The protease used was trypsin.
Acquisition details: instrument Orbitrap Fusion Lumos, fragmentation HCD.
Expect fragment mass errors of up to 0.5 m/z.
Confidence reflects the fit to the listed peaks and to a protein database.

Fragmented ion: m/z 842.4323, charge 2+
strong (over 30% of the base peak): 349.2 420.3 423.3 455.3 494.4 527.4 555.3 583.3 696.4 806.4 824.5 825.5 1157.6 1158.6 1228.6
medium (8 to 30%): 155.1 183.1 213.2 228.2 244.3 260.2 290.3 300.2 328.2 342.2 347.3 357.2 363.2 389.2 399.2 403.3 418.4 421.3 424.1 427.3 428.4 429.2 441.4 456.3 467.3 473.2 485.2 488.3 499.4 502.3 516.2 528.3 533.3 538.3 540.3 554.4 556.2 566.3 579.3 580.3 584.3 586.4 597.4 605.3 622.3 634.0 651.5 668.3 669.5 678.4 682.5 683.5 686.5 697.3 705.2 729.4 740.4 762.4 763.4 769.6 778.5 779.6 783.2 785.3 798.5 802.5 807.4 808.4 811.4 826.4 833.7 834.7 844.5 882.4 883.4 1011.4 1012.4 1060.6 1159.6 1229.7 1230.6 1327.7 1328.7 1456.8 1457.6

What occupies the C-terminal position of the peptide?
Lysine (K).

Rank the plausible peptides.
KVEVAPGSMVMHAAEK (confidence 99%)

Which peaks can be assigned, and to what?
228.2: b2, 347.3: y3, 357.2: b3, 418.4: y4, 428.4: a4, 456.3: b4, 499.4: a5, 502.3: y9 2+, 527.4: b5, 528.3: b5 iso1, 538.3: y5-NH3, 555.3: y5, 556.2: y5 iso1, 579.3: y11 2+, 668.3: y6-H2O, 686.5: y6, 778.5: y15 2+, 785.3: y7, 833.7: precursor-H2O 2+, 882.4: b9-NH3, 883.4: b9-NH3 iso1, 1060.6: y10, 1157.6: y11, 1158.6: y11 iso1, 1228.6: y12, 1229.7: y12 iso1, 1327.7: y13, 1456.8: y14

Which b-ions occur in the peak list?
b2, b3, b4 and b5.